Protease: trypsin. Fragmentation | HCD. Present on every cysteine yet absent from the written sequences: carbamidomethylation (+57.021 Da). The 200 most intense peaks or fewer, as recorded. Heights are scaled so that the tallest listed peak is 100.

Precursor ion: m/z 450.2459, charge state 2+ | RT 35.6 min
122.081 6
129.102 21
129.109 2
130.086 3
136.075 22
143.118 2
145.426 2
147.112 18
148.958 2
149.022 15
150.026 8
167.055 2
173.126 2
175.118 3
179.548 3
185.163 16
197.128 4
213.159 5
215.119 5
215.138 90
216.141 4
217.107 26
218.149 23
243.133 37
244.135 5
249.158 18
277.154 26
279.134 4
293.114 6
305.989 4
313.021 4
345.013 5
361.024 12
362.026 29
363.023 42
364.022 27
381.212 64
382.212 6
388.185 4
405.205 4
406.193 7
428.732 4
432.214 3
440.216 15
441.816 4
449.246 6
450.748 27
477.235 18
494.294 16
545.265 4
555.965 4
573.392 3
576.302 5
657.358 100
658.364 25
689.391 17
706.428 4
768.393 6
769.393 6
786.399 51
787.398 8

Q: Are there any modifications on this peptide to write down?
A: Modifications to report: none.

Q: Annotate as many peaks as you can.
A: 147.112 y1; 218.149 y2; 381.212 y3; 494.294 y4; 657.358 y5; 786.399 y6; 243.133 b2; 406.193 b3; 129.102 y1-H2O; 130.086 y1-NH3; 768.393 y6-H2O; 388.185 b3-H2O; 215.138 a2; 249.158 int. YI-CO; 277.154 int. YI; 293.114 int. EY; 440.216 int. YIY; 136.075 Y immonium; 216.141 a2 M+1; 244.135 b2 M+1; 382.212 y3 M+1; 658.364 y5 M+1; 787.398 y6 M+1

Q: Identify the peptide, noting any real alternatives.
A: LEYIYAK
Reliability: very strong

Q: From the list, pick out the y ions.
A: y1, y2, y3, y4, y5 and y6.

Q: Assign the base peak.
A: The peak at m/z 657.358 comes from y5, that is, the last 5 residues (YIYAK), charge 1+.

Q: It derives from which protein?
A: MAX gene-associated protein (MGA, Q8IWI9), residues 2514 to 2520.